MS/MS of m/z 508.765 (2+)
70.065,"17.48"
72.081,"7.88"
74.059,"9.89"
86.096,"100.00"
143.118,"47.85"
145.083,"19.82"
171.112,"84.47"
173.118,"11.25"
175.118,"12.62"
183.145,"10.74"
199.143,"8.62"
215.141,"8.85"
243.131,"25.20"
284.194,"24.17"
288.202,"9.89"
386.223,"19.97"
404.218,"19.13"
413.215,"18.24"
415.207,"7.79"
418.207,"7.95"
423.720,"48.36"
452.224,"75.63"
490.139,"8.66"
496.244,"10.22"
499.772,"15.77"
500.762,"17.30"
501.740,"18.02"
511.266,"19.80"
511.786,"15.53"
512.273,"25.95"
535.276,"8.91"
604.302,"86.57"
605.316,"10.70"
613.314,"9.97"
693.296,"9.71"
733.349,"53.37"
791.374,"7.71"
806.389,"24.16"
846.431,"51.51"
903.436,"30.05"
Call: AVIEAETQR - probable
Theoretical neutral mass: 1015.5298 Da
Share of listed intensity explained: 59%
Bonds covered: 5 of 8
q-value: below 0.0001
Residues the ladder does not order: A1-V2, A5-E6, T7-Q8
Identified fragments: 72.08 -> imm. V | 74.06 -> imm. T | 86.10 -> imm. L/I | 143.12 -> a2+ | 171.11 -> b2+ | 175.12 -> y1+ | 243.13 -> IE internal | 284.19 -> b3+ | 404.22 -> y3+ | 415.21 -> y7-NH3++ | 423.72 -> y7++ | 499.77 -> parent-H2O++ | 604.30 -> y5+ | 613.31 -> b6+ | 733.35 -> y6+ | 846.43 -> y7+

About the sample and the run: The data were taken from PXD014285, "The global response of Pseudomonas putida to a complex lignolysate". Taxonomy: Pseudomonas putida KT2440. Cell pellet proteins extracted, quantified by BioRad DC assay, reduced, alkylated, trypsin digested; 20 ug peptides analysed on Agilent 1290 UHPLC coupled to 6550 iFunnel Q-TOF. The protease used was trypsin. Instrument | 6550 iFunnel Q-TOF LC/MS.